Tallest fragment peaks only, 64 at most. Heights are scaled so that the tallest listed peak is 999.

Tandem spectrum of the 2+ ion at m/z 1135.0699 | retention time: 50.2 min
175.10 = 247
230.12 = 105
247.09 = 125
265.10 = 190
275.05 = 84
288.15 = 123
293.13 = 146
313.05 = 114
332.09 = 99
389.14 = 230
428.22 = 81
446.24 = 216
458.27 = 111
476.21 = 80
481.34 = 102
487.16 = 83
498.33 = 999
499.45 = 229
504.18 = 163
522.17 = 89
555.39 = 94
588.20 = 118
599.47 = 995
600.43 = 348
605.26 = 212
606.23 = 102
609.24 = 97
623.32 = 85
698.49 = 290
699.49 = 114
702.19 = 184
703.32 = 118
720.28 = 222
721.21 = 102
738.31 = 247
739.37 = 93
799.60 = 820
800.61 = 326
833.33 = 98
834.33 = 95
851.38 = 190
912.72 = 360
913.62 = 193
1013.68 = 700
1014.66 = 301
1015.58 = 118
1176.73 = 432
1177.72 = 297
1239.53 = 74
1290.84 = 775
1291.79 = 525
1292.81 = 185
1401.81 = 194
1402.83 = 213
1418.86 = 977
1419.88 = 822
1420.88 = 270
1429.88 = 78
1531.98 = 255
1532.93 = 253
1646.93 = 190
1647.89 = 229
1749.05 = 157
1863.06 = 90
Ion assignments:
175.10 y1
265.10 a2
275.05 b2-18
288.15 y2
293.13 b2
389.14 b3-18
481.34 y4-17
498.33 y4
499.45 y4+i
504.18 b4-18
522.17 b4
599.47 y5
600.43 y5+i
605.26 b5-18
623.32 b5
698.49 y6
699.49 y6+i
720.28 b6-18
738.31 b6
739.37 b6+i
799.60 y7
800.61 y7+i
833.33 b7-18
851.38 b7
912.72 y8
913.62 y8+i
1013.68 y9
1014.66 y9+i
1176.73 y10
1177.72 y10+i
1239.53 b10-17
1290.84 y11
1291.79 y11+i
1401.81 y12-17
1402.83 y12-17+i
1418.86 y12
1419.88 y12+i
1531.98 y13
1532.93 y13+i
1646.93 y14
1647.89 y14+i
1863.06 y16
Candidate sequences:
- EYNDTDIQNYTLTVTPILR (confidence 99%)
Modifications: none
Chemical formula: C100H157N25O35
Precursor error: -0.9 ppm
Share of listed intensity explained: 83%
Bond coverage: 16 of 18
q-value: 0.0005
Protein: Peptidase domain protein (Ccel_2583, B8I6R9)
Protein positions: 325-343
Protein's organism: Ruminiclostridium cellulolyticum
Precursor neutral mass: 2268.125 Da
Peptide ends: one end was not made by the enzyme
Stretches of unproven order: E1-Y2, P16-I17

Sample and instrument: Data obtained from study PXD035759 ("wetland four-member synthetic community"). A four-species synthetic wetland community (cellulolytic fermenter, sulfate reducer, hydrogenotrophic and acetoclastic methanogens) was grown on cellulose for 7 days, with or without daily sulfate addition, to study cross-feeding and the response to sulfate intrusion. Recorded for this sample: organism: Ruminiclostridium cellulolyticum + Desulfovibrio vulgaris + Methanospirillum hungatei + Methanosaeta concilii; strain: H10 + Hildenborough + JF-1 + GP6; material: cells (quad-culture cell pellet); medium: modified VM medium with 10 g/L cellulose. The sample was digested using trypsin. The spectra come from LTQ Orbitrap Elite, and fragmentation was by HCD. Expect fragment mass errors of up to 0.5 m/z.